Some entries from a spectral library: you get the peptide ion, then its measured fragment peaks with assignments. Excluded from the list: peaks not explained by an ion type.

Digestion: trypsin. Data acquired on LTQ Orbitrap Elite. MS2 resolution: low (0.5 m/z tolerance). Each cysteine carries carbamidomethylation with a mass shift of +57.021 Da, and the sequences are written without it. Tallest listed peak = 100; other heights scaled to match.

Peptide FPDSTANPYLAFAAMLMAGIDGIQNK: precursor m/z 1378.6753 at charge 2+
```
559.34   35.9 (y5+)
560.36   7.3 (y5+ iso1)
674.33   10.0 (y6+)
716.36   7.9 (b7-NH3+)
733.39   32.1 (b7+)
844.54   30.6 (y8+)
845.53   8.0 (y8+ iso1)
915.63   33.0 (y9+)
1046.64   36.7 (y10+)
1047.63   21.9 (y10+ iso1)
1089.68   20.9 (b10-NH3+)
1106.64   18.0 (b10+)
1159.64   32.1 (y11+ or b11-H2O+)
1177.64   20.8 (b11+)
1290.79   20.9 (y12+)
1324.73   30.1 (b12+)
1361.80   55.6 (y13+)
1362.90   59.3 (y13+ iso1)
1432.79   32.1 (y14+)
1433.80   20.2 (y14+ iso1)
1579.87   100.0 (y15+)
1580.83   73.2 (y15+ iso1)
1597.97   21.2 (b15+)
1650.89   85.5 (y16+)
1651.85   53.4 (y16+ iso1)
1710.79   12.5 (b16+)
1711.77   11.4 (b16+ iso1)
1764.08   15.7 (y17+)
```
Probability: 99%